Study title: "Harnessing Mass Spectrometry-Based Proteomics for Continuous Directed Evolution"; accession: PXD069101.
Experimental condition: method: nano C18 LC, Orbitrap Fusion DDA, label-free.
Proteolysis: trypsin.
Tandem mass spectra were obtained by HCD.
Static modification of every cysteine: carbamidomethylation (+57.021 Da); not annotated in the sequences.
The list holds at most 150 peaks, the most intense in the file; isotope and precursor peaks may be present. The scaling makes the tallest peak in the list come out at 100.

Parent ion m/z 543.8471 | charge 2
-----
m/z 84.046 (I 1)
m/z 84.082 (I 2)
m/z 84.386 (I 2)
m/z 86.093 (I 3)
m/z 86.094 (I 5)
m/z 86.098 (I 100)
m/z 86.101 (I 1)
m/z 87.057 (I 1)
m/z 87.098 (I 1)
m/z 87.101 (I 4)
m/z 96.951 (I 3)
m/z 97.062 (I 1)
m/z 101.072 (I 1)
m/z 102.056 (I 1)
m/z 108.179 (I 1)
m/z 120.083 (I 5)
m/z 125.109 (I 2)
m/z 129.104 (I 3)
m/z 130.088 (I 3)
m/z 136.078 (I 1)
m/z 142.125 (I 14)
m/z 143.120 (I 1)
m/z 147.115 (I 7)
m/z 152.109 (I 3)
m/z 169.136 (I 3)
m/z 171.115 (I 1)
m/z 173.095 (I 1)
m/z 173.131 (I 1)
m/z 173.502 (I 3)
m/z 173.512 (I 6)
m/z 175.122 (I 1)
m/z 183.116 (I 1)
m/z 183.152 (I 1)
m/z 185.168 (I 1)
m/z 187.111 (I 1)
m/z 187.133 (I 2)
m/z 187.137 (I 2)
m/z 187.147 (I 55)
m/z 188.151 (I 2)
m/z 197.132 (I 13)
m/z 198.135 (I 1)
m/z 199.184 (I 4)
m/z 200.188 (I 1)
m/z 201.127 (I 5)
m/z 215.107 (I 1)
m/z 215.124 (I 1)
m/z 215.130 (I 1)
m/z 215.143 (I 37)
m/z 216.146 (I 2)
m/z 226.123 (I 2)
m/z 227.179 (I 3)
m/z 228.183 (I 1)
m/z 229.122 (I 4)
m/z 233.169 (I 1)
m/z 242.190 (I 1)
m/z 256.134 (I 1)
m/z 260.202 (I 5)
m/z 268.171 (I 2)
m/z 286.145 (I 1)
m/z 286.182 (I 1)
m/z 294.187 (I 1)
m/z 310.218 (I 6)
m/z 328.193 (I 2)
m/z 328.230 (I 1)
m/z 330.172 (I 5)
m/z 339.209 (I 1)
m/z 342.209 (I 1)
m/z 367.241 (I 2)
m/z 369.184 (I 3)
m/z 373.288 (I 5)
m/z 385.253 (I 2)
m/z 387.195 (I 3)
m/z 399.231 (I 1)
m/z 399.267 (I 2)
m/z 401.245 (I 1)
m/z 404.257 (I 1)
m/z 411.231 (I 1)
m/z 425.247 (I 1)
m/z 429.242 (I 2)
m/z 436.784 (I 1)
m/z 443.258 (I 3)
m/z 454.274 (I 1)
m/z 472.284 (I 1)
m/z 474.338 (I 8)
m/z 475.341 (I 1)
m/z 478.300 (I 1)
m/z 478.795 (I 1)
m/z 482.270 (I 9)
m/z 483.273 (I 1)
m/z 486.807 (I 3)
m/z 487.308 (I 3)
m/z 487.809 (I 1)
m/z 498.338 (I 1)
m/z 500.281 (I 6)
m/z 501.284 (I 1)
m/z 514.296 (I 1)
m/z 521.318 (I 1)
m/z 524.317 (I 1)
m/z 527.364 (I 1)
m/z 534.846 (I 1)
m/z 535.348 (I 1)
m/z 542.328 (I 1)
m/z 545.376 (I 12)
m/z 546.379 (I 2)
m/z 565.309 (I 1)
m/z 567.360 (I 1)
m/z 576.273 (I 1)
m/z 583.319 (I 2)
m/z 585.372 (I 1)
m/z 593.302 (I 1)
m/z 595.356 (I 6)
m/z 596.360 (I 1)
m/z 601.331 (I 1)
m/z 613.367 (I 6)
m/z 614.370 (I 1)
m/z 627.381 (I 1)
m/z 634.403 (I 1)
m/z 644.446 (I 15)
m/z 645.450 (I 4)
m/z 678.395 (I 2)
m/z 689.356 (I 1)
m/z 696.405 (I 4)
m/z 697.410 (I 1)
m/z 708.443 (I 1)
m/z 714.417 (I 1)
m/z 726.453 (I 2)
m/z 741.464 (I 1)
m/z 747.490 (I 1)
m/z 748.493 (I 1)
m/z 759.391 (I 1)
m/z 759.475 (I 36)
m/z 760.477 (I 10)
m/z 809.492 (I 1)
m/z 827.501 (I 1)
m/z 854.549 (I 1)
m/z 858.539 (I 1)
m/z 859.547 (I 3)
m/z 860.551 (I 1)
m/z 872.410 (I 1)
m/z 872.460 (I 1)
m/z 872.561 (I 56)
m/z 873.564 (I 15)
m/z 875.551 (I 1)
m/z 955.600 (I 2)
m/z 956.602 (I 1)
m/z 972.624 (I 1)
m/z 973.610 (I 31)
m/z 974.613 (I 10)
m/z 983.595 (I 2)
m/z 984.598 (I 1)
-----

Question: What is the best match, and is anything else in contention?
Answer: ITLDVATLIK
Confidence: secure

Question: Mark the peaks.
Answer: immonium K-17 84.082; immonium L/I 86.098; y1-18 129.104; y1-17 130.088; int. VA-28 143.120; y1 147.115; int. VA 171.115; int. AT 173.095; int. DV-28 187.111; a2 187.147; a2 isotope 188.151; b2-18 197.132; b2-18 isotope 198.135; int. LI-28 199.184; int. LI-28 isotope 200.188; int. LD-28 201.127; int. DV 215.107; b2 215.143; b2 isotope 216.146; int. LI 227.179; int. LI isotope 228.183; int. LD 229.122; y2-18 242.190; y2 260.202; int. ATL-18 268.171; int. DVA 286.145; int. ATL 286.182; b3-18 310.218; int. LDV 328.193; b3 328.230; int. TLD 330.172; y3 373.288; int. VATL 385.253; int. DVAT 387.195; int. LDVA 399.231; int. ATLI 399.267; b4-18 425.247; int. TLDV 429.242; y8^2 436.784; b4 443.258; y4 474.338; y4 isotope 475.341; y9-18^2 478.300; y9-17^2 478.795; y9^2 487.308; y9^2 isotope 487.809; b5-18 524.317; y5-18 527.364; p-18^2 534.846; p-18^2 isotope 535.348; a6 585.372; b6-18 595.356; b6-18 isotope 596.360; b6 613.367; b6 isotope 614.370; y6 644.446; y6 isotope 645.450; b7-18 696.405; b7-18 isotope 697.410; b7 714.417; y7-18 741.464; y7 759.475; y7 isotope 760.477; b8-18 809.492; b8 827.501; y8-18 854.549; y8 872.561; y8 isotope 873.564; y9-18 955.600; y9-18 isotope 956.602; y9 973.610; y9 isotope 974.613

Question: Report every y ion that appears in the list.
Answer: y1, y2, y3, y4, y6, y7, y8 and y9.

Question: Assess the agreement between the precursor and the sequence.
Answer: Error in ppm: +9.2 (calculated m/z 543.8421).